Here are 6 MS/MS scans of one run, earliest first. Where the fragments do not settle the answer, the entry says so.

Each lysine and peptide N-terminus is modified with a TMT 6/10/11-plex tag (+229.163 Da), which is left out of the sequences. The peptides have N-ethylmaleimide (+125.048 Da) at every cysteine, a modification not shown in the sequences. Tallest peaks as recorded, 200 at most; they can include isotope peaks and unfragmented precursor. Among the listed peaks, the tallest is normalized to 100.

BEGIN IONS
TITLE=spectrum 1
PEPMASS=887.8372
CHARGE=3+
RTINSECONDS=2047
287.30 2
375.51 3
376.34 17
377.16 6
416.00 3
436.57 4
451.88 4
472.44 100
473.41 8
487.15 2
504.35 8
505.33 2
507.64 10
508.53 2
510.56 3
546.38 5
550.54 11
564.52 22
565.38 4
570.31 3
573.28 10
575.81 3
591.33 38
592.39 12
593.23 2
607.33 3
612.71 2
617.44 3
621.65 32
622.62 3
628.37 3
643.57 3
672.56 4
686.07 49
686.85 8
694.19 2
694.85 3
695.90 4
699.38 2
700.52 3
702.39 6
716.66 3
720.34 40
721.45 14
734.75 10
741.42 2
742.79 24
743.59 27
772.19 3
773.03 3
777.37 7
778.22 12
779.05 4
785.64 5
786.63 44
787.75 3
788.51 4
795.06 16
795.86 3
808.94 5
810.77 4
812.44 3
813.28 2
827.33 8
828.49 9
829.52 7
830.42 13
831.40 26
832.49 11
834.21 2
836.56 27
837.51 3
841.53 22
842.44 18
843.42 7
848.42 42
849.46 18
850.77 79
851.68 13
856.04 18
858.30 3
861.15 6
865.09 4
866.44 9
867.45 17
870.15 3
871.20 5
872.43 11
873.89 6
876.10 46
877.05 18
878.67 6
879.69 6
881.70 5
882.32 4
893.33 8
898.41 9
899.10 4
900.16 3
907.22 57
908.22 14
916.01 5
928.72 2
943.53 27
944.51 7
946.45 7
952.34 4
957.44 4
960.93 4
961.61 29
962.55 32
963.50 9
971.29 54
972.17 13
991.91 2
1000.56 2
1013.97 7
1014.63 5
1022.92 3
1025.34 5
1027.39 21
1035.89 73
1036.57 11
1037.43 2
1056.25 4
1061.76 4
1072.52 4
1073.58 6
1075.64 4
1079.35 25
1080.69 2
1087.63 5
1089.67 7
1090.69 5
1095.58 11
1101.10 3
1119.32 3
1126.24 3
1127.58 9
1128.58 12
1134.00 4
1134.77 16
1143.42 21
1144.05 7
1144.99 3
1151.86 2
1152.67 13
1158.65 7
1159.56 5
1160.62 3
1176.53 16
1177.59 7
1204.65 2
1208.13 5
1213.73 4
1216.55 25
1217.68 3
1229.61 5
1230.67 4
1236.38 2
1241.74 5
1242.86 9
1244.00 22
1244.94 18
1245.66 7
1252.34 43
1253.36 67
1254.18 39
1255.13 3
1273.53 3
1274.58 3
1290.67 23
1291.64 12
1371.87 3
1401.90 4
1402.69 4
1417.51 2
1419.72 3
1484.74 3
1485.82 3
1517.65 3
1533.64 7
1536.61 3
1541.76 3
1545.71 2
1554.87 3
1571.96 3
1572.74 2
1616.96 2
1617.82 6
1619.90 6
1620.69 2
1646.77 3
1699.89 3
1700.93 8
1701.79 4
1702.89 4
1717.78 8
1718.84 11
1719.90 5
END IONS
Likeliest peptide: GAIKDALNENSQLQESQK picked at isotope +1
Certainty: 98%
Measured neutral mass: 2660.490 Da (M+1 peak) | Order not fixed by the main ion series: G1-I3
Identified fragments:
m/z 376.34: y1
m/z 377.16: y1 isotope
m/z 472.44: b5 2+
m/z 504.35: y2
m/z 505.33: y2 isotope
m/z 564.52: b7 2+
m/z 573.28: y3-H2O
m/z 591.33: y3
m/z 592.39: y3 isotope
m/z 621.65: b8 2+
m/z 686.07: b9 2+
m/z 720.34: y4
m/z 721.45: y4 isotope
m/z 742.79: b10 2+
m/z 786.63: b11 2+
m/z 828.49: b4
m/z 830.42: y5-H2O
m/z 831.40: y5-NH3
m/z 832.49: y5-NH3 isotope
m/z 841.53: b12-H2O 2+
m/z 848.42: y5
m/z 849.46: y5 isotope
m/z 850.77: b12 2+
m/z 907.22: b13 2+
m/z 943.53: b5
m/z 961.61: y6
m/z 971.29: b14 2+
m/z 1014.63: b6
m/z 1035.89: b15 2+
m/z 1079.35: b16 2+
m/z 1095.58: y15 2+
m/z 1127.58: b7
m/z 1143.42: b17 2+ or y16-H2O 2+
m/z 1176.53: y8
m/z 1177.59: y8 isotope
m/z 1241.74: b8
m/z 1290.67: y9
m/z 1291.64: y9 isotope
m/z 1419.72: y10
m/z 1484.74: b10
m/z 1485.82: b10 isotope
m/z 1533.64: y11
m/z 1646.77: y12
m/z 1717.78: y13
m/z 1718.84: y13 isotope

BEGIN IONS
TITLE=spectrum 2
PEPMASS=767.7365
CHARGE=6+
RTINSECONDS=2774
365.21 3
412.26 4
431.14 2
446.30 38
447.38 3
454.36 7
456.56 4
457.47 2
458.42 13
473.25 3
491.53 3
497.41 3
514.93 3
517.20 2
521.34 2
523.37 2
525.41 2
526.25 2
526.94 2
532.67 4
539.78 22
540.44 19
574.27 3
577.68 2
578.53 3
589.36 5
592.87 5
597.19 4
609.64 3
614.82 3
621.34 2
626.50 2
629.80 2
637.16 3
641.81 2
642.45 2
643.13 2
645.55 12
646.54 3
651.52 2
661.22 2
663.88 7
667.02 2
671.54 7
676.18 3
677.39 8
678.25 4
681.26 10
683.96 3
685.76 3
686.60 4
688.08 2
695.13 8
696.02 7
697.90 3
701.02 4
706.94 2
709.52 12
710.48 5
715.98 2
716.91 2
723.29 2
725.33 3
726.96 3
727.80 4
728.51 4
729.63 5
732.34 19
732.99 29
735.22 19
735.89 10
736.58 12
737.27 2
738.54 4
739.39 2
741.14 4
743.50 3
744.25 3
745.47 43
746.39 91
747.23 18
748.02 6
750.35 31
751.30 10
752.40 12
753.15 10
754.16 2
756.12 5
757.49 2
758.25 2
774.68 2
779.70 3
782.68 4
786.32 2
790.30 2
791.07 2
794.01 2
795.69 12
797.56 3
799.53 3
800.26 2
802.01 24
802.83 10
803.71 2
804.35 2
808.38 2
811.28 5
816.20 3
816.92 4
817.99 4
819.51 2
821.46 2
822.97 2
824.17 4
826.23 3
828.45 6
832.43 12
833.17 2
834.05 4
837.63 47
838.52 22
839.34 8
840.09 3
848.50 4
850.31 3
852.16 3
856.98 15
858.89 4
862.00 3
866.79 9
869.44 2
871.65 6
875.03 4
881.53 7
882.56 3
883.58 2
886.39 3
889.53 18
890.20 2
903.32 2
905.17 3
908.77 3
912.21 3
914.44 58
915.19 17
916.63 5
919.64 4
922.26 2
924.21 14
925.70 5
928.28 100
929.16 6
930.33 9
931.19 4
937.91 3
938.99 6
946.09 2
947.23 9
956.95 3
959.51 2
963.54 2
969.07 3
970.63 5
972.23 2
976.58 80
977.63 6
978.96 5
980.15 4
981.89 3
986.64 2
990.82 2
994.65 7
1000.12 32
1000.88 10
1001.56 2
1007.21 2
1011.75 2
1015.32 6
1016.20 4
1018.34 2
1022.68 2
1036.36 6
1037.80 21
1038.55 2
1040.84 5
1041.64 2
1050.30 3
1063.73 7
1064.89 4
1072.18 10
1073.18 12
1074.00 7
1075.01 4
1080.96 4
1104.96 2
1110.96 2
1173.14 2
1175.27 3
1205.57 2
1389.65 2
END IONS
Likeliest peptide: EAQKYPNAELAWCQEEHKNQGYYDYVKPR picked at isotope +2
Certainty: 98%
Measured neutral mass: 4600.375 Da (M+2 peak) | Order not fixed by the main ion series: E1-K4, P6-N7, C13-Q14, E15-Q20, G21-D24, V26-R29
Identified fragments:
m/z 446.30: y5 2+
m/z 458.42: b4 2+
m/z 539.78: b5 2+
m/z 645.55: b7 2+
m/z 681.26: b8 2+
m/z 728.51: y4
m/z 745.47: b9 2+
m/z 795.69: y15 3+
m/z 802.01: b10 2+
m/z 837.63: b11 2+
m/z 914.44: y17 3+
m/z 976.58: y18 3+
m/z 1000.12: y19 3+
m/z 1037.80: y20 3+
m/z 1389.65: y9

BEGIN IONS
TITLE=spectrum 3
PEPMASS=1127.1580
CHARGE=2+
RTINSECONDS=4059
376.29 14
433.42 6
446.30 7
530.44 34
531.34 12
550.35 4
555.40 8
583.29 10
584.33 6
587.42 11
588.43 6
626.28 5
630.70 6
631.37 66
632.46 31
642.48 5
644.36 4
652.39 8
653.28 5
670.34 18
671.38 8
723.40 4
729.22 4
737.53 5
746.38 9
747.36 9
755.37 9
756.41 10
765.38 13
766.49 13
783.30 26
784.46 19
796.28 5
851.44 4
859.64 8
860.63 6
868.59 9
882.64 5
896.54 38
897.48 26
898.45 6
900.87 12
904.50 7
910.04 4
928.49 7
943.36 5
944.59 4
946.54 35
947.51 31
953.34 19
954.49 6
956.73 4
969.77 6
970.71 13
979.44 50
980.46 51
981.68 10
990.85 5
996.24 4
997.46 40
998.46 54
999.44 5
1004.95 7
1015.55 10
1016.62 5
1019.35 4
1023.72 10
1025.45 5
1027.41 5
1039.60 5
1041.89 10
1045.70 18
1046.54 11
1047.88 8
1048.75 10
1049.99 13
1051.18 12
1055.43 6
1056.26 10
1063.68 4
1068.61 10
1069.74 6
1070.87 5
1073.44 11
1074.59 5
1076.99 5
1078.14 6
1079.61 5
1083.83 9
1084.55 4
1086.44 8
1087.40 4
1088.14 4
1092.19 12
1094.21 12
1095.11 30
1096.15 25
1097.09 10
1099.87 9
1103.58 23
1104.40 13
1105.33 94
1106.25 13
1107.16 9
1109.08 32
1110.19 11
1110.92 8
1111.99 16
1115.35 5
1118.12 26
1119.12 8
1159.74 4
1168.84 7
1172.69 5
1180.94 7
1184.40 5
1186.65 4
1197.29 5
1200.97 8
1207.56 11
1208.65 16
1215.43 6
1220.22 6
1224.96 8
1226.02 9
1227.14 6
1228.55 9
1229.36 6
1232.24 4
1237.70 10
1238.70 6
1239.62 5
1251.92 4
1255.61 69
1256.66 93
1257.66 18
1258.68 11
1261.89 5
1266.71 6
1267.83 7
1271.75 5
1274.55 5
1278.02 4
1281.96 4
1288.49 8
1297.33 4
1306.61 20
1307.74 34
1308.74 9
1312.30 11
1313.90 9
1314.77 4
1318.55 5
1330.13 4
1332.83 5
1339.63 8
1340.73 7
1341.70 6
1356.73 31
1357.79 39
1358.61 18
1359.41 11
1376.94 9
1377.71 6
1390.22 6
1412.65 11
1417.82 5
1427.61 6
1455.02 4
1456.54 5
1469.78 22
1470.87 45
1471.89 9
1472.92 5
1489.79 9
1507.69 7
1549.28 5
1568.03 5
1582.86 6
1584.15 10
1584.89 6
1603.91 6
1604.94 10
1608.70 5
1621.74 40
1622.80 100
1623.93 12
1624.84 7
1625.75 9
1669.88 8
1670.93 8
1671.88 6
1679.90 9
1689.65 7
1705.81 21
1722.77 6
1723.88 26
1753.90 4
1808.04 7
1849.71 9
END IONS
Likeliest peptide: ESHSILTPLVSLDTPGK picked at isotope +1
Certainty: 99%
Measured neutral mass: 2252.301 Da (M+1 peak) | Order not fixed by the main ion series: E1-S2, P8-L9
Identified fragments:
m/z 376.29: y1
m/z 433.42: y2
m/z 446.30: b2
m/z 530.44: y3
m/z 531.34: y3 isotope
m/z 555.40: a3
m/z 583.29: b3
m/z 631.37: y4
m/z 632.46: y4 isotope
m/z 652.39: b4-H2O
m/z 670.34: b4
m/z 671.38: b4 isotope
m/z 746.38: y5
m/z 755.37: a5
m/z 765.38: b5-H2O
m/z 783.30: b5
m/z 859.64: y6
m/z 860.63: y6 isotope
m/z 868.59: a6
m/z 896.54: b6
m/z 897.48: b6 isotope
m/z 928.49: y7-H2O
m/z 946.54: y7
m/z 979.44: b7-H2O
m/z 997.46: b7
m/z 1045.70: y8
m/z 1046.54: y8 isotope
m/z 1207.56: b9
m/z 1237.70: y10-H2O
m/z 1255.61: y10
m/z 1306.61: b10
m/z 1356.73: y11
m/z 1469.78: y12
m/z 1582.86: y13
m/z 1603.91: b13-H2O
m/z 1621.74: b13
m/z 1669.88: y14
m/z 1670.93: y14 isotope
m/z 1722.77: b14

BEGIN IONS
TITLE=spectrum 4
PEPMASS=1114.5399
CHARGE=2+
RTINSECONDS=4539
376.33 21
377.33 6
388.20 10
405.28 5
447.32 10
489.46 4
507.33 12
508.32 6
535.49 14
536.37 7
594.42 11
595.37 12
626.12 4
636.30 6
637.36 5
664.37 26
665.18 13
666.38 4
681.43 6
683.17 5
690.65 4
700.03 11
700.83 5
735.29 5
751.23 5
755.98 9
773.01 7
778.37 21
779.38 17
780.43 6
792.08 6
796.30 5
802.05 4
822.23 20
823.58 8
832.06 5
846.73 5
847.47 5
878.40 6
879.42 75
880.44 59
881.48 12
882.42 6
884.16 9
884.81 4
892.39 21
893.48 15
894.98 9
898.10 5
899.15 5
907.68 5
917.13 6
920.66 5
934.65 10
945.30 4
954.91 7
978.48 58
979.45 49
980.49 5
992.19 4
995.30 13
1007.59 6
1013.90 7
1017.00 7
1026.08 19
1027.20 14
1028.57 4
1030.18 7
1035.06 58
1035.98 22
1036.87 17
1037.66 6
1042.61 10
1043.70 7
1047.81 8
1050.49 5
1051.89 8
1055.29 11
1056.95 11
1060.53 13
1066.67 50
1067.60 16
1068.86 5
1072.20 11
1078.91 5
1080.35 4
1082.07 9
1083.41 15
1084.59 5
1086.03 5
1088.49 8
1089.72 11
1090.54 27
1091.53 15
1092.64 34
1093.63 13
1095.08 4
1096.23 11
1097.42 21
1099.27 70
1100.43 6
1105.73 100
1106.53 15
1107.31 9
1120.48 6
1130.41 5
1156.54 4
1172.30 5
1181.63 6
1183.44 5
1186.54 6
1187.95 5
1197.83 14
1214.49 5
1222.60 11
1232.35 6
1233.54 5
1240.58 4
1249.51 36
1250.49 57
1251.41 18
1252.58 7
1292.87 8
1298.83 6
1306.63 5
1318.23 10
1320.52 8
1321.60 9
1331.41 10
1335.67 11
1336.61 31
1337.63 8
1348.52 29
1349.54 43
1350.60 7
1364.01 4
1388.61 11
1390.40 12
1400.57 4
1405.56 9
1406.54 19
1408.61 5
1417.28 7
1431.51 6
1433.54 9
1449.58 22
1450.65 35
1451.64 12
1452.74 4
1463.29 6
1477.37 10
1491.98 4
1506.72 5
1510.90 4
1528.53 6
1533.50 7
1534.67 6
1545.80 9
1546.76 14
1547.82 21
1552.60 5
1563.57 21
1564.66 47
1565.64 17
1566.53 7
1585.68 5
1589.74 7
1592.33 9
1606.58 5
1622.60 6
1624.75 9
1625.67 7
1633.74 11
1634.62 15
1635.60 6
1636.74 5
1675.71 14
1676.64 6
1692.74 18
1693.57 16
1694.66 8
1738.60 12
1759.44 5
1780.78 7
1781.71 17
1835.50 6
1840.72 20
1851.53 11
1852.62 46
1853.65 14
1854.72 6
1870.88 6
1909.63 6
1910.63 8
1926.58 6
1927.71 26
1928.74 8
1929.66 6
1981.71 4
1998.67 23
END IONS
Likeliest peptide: ASFENNCEVGCFAK picked at isotope +1
Certainty: 85%
Competing matches: ASFENN(deam)CEVGCFAK 5%; ASFEN(deam)NCEVGCFAK 5%
Measured neutral mass: 2227.065 Da (M+1 peak) | Order not fixed by the main ion series: A1-S2
Identified fragments (first sequence):
m/z 376.33: y1
m/z 377.33: y1 isotope
m/z 388.20: b2
m/z 447.32: y2
m/z 507.33: a3
m/z 594.42: y3
m/z 636.30: a4
m/z 664.37: b4
m/z 665.18: b4 isotope
m/z 778.37: b5
m/z 879.42: y5
m/z 892.39: b6
m/z 893.48: b6 isotope
m/z 978.48: y6
m/z 1090.54: y7-NH3
m/z 1091.53: y7-NH3 isotope
m/z 1120.48: b7
m/z 1249.51: b8
m/z 1335.67: y8
m/z 1348.52: b9
m/z 1388.61: b10-NH3
m/z 1405.56: b10
m/z 1449.58: y9
m/z 1563.57: y10
m/z 1633.74: b11
m/z 1675.71: y11-NH3
m/z 1676.64: y11-NH3 isotope
m/z 1692.74: y11
m/z 1693.57: y11 isotope
m/z 1780.78: b12

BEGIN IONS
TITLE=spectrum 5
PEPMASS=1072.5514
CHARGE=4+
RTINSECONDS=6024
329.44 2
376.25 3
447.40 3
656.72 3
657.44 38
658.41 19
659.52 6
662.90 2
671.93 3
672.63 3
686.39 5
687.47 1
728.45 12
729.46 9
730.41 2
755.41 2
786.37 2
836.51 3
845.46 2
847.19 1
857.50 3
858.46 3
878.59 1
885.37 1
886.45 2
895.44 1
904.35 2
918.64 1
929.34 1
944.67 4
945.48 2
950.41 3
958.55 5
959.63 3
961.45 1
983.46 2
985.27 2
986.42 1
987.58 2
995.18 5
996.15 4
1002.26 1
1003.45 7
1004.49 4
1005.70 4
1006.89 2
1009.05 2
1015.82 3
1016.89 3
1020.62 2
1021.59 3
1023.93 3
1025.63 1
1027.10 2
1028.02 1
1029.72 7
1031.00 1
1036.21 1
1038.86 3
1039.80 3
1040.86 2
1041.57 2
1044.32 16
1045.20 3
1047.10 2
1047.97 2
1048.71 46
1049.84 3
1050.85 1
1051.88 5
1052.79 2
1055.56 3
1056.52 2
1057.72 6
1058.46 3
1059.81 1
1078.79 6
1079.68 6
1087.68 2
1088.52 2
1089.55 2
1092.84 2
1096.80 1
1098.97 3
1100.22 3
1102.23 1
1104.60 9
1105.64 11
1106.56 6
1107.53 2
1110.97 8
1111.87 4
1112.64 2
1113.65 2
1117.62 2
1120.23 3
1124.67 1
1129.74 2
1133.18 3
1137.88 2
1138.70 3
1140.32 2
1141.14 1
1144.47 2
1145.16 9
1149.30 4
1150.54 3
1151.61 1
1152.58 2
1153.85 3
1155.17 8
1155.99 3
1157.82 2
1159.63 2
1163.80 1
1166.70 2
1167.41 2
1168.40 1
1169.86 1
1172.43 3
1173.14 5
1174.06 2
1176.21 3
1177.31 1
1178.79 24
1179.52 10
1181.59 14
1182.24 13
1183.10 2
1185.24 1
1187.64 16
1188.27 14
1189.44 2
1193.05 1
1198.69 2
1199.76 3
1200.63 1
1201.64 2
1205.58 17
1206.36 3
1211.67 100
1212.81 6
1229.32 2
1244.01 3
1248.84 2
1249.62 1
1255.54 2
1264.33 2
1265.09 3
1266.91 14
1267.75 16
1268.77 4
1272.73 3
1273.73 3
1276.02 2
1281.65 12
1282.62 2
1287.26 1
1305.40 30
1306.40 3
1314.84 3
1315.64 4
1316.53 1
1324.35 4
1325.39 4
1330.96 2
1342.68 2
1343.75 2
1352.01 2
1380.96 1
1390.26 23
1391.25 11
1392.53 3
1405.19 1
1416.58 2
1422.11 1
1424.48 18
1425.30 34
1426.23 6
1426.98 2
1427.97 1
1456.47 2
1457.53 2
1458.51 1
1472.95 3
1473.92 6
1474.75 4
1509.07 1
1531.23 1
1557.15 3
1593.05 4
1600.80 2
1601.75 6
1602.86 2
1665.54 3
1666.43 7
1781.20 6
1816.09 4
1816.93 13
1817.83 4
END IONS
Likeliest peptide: VAEFNNVTPLSEEEVTSVKDMS(ph)PSAETEAPLAK
Certainty: 70%
Competing matches: VAEFNNVTPLSEEEVTSVKDMSPS(ph)AETEAPLAK 5%; none of these 25%
Measured neutral mass: 4286.176 Da
Identified fragments (first sequence):
m/z 376.25: y1
m/z 447.40: y2
m/z 657.44: y4
m/z 728.45: y5
m/z 857.50: y6
m/z 904.35: b6
m/z 958.55: y7
m/z 959.63: y7 isotope
m/z 1003.45: b7
m/z 1004.49: b7 isotope
m/z 1104.60: b8
m/z 1266.91: b19 2+
m/z 1342.68: y11
m/z 1343.75: y11 isotope
m/z 1424.48: b22-H3PO4 2+
m/z 1472.95: b23-H3PO4 2+

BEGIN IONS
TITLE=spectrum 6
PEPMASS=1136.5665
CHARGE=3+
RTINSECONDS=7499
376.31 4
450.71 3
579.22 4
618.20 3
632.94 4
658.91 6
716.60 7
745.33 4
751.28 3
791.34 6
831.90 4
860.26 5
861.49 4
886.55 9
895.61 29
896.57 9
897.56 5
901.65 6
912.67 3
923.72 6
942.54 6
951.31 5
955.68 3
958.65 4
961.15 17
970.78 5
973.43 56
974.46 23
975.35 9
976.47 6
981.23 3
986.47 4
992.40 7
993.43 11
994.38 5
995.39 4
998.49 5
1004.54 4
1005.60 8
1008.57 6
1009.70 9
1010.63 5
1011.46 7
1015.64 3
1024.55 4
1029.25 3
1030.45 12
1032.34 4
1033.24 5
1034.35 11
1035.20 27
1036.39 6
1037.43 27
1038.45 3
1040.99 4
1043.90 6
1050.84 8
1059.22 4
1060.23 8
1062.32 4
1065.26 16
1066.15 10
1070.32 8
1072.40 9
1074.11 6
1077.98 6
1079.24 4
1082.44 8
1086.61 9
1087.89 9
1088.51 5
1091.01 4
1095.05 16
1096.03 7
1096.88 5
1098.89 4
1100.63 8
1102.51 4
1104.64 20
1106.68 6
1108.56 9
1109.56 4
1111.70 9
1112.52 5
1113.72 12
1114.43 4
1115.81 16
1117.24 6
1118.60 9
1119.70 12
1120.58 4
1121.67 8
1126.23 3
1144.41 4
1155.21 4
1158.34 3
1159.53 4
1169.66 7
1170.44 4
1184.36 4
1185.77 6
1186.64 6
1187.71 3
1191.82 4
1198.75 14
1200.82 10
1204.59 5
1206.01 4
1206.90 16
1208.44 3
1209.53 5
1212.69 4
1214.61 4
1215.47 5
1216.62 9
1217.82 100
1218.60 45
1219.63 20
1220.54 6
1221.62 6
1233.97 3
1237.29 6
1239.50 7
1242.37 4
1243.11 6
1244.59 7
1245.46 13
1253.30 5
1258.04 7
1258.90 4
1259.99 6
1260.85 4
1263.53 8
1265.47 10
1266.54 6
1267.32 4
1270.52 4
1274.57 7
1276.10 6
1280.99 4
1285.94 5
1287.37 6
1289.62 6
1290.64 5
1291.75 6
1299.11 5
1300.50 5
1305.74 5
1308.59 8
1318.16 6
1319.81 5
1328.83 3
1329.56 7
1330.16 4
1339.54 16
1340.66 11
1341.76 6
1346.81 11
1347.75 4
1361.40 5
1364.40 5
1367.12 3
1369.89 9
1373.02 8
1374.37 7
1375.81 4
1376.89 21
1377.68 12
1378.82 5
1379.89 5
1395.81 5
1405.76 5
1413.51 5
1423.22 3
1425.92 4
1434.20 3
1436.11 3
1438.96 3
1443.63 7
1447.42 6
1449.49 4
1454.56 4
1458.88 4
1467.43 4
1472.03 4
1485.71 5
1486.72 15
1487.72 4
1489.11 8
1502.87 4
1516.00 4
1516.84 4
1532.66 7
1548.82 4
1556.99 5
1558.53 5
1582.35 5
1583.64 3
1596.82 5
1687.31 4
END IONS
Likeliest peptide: SNPMNSLPPTAFPWSGFGAPDDDLDATK picked at isotope +1
Certainty: 90%
Measured neutral mass: 3406.678 Da (M+1 peak) | Order not fixed by the main ion series: S1-L7, P8-A11, P13-F17, P20-L24, D25-T27
Identified fragments:
m/z 376.31: y1
m/z 961.15: y16 2+
m/z 973.43: b7
m/z 974.46: b7 isotope
m/z 1034.35: y17 2+
m/z 1070.32: y18 2+ or b8
m/z 1095.05: b19 2+
m/z 1111.70: y19-H2O 2+
m/z 1217.82: y21 2+
m/z 1289.62: y10
m/z 1290.64: y10 isotope
m/z 1308.59: y23-H2O 2+
m/z 1339.54: b11
m/z 1340.66: b11 isotope
m/z 1346.81: y11
m/z 1347.75: y11 isotope
m/z 1373.02: b24 2+
m/z 1486.72: b12
m/z 1487.72: b12 isotope

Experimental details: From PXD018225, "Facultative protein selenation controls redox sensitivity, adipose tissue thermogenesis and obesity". The origin of the sample is Mus musculus. The digestion used trypsin. The instrument was LTQ Orbitrap Velos, and the fragmentation method was CID. Fragments were measured at unit resolution, so match them within 0.5 m/z.